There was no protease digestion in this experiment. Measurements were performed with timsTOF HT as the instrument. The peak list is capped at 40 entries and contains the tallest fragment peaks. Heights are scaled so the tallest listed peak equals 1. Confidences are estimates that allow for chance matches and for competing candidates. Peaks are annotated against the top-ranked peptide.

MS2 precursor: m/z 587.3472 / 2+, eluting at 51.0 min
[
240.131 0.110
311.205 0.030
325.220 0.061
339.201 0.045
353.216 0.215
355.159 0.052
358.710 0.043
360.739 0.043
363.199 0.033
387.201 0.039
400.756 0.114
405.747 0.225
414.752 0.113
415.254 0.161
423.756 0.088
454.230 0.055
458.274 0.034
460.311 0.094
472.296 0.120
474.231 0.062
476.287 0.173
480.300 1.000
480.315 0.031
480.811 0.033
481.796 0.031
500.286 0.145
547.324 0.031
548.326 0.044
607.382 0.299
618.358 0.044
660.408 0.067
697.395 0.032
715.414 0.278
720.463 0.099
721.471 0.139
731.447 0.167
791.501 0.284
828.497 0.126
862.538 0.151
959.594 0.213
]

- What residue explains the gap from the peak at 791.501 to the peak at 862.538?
  The observed gap, 71.037, agrees with the residue mass of alanine (A), 71.037.

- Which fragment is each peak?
  internal VPAA 339.20; internal PAAL 353.22; y6++ 360.74; b5 454.23; y4 460.31; internal LFSK 476.29; y9++ 480.30; internal PAALF 500.29; y5 607.38; y6 720.46; y7 791.50; y8 862.54; y9 959.59

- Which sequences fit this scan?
  DVPAALFSKLL (prob. 99%)

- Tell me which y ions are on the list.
  y4, y5, y6, y7, y8 and y9.

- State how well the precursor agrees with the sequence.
  With a calculated m/z of 587.3475, the error comes to -0.6 ppm.

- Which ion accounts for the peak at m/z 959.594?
  Ion: y9. m/z: 959.594. Corresponds to the last 9 residues (PAALFSKLL), charge 1+.